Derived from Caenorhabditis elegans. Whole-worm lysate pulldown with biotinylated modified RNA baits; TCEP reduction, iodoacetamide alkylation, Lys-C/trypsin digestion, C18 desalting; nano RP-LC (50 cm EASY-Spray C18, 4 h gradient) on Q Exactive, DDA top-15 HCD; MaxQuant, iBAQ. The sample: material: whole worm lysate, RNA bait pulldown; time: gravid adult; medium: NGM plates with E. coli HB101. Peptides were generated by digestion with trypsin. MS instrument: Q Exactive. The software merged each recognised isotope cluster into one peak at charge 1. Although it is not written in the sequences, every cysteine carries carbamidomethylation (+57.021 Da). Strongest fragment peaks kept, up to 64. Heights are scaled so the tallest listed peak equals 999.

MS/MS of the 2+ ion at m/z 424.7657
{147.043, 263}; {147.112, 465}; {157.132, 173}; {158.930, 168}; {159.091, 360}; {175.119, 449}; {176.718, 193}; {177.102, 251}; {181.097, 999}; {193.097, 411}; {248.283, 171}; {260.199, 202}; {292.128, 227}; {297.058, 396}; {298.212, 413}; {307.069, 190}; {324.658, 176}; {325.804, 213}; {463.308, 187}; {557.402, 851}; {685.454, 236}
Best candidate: YQILALK, 0.90
Modifications: none
Chemical formula: C41H69N9O10
Mass error: +0.1 ppm
Explained intensity: 34%
Backbone bonds with an ion: 4 of 6
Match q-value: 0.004
Taxon: Caenorhabditis elegans
Neutral mass: 847.517 Da
Residues whose order the peaks leave open: I3-A5
Peak identities: y1 147.11 | y2 260.20 | b2 292.13 | int. ILA 298.21 | y5 557.40 | y6 685.45